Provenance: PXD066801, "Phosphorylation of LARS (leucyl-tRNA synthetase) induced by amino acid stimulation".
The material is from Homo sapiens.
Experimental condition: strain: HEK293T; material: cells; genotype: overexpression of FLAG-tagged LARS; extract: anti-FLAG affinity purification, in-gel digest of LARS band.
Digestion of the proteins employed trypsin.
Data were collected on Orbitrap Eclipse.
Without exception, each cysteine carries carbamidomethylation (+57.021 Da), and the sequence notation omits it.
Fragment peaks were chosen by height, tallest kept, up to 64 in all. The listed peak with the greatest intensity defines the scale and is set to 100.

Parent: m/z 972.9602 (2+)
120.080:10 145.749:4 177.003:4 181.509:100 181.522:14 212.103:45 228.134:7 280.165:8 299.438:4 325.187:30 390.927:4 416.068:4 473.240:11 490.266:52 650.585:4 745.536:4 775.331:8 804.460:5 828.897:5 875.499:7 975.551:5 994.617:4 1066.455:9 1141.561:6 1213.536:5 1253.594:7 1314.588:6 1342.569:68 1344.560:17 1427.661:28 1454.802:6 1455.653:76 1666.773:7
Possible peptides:
- SDGFRPDYAGFEIPNLF (prob. 0.90)
Mods: none | Explained intensity: 62% | Taxon: Homo sapiens | Cleavage: one end was not made by the enzyme | Order not shown by the fragments: S1-D7, Y8-G10, P14-N15, L16-F17
Peak assignments: {"490.27": "y(4)+", "775.33": "b(7)+", "1066.46": "b(10)+", "1213.54": "b(11)+", "1342.57": "b(12)+", "1455.65": "b(13)+", "1666.77": "b(15)+", "473.24": "y(4)-NH3+", "1427.66": "a(13)+", "212.10": "PN internal", "228.13": "NL internal", "325.19": "IPN internal", "120.08": "imm(F)"}